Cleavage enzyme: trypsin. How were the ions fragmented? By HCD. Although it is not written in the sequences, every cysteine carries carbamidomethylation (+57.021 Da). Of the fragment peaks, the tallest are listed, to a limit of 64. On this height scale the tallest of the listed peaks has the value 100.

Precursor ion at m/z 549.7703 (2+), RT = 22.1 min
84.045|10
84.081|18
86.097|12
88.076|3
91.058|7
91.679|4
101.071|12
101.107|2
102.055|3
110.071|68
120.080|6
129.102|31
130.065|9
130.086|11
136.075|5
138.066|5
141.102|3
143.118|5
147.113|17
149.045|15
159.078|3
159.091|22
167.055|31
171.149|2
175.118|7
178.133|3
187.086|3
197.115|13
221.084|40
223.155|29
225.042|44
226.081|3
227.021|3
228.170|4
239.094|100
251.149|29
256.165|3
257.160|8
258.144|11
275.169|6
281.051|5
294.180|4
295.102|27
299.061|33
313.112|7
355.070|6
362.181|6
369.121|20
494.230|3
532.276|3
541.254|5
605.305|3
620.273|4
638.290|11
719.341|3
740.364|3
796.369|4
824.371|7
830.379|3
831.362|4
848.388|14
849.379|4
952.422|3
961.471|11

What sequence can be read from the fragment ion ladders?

A precursor at m/z 549.7703 with charge 2+ means a neutral mass of 1097.526 Da.

y series read C-terminus first; origin at water plus a proton (19.018):
y1 147.113: +128.095 = K
y2 275.169: +128.056 = Q
y? 605.305: +330.136 = a gap, left open
y? 719.341: +114.036 = N
y? 848.388: +129.047 = E
y? 961.471: +113.083 = L/I
From the last y ion up to MH+: 137.06 = H

b ions read from the N-terminal end; the starting point is a proton (1.007):
b2 251.149: +250.142 = a gap consistent with H + L/I
b4 494.230: +243.081 = a gap consistent with D + Q, or E + N, or G + W
b6 638.290: +144.060 = a gap consistent with G + S
b7 824.371: +186.081 = W
b8 952.422: +128.051 = Q
Last b -> MH+ - H2O (whole peptide): 128.10 = K

What the steps support is HLEN[144.060 Da]WQK; they leave the rest open. L = Leu or Ile.

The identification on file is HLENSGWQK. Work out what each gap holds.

- SG: calculated 144.053, observed 144.060
The whole peptide comes to 1097.525 Da, against 1097.526 measured.

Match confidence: secure, 99%
What each peak is: 147.113: y1, 275.169: y2, 605.305: y5, 719.341: y6, 848.388: y7, 961.471: y8, 251.149: b2, 494.230: b4, 638.290: b6, 824.371: b7, 952.422: b8, 129.102: y1-H2O, 130.086: y1-NH3, 257.160: y2-H2O, 258.144: y2-NH3, 830.379: y7-H2O, 831.362: y7-NH3, 362.181: b3-H2O, 620.273: b6-H2O, 223.155: a2, 796.369: a7, 541.254: p-NH3²⁺, 84.045: imm E-H2O, 84.081: imm K-NH3, 86.097: imm L/I, 101.071: imm Q, 101.107: imm K, 102.055: imm E, 110.071: imm H, 159.091: imm W